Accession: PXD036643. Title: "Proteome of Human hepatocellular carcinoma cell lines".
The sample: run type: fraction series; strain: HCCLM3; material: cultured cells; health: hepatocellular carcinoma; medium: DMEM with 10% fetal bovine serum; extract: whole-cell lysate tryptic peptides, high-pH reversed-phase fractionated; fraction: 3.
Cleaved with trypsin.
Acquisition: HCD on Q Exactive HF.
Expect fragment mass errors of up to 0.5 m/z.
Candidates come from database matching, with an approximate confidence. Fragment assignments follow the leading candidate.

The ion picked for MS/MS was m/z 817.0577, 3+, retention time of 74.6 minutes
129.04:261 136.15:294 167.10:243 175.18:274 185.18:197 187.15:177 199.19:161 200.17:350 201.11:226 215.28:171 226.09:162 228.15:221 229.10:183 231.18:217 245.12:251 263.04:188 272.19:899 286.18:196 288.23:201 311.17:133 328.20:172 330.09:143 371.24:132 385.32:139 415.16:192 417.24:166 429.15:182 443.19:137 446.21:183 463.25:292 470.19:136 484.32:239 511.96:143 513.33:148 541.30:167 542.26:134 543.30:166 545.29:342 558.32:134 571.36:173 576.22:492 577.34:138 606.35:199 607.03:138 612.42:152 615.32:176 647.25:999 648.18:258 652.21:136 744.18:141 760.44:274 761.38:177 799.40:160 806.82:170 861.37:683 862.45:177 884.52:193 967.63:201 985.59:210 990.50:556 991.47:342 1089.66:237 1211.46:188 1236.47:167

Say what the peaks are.
y1 175.18
b2 245.12
y2-NH3 286.18
b4 429.15
y3-NH3 446.21
y3 463.25
y9++ 545.29
y4-H2O 558.32
y4 576.22
y4 M+1 577.34
b11-H2O++ 606.35
b11++ 615.32
y5 647.25
y5 M+1 648.18
y6 760.44
y7 861.37
y7 M+1 862.45
b8 884.52
y8 990.50
y8 M+1 991.47
y9 1089.66

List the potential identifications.
EDPSLKDVEDTMVETIALC(cam)QR
Chance of being right: 99%

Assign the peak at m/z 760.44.
The ion observed at m/z 760.44 is y6. It represents the last 6 residues (IALCQR), charge 1+.

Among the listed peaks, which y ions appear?
y1, y3, y4, y5, y6, y7, y8 and y9.

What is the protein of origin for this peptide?
Vacuolar protein sorting-associated protein 8 homolog (VPS8, Q8N3P4), residues 1109 to 1129.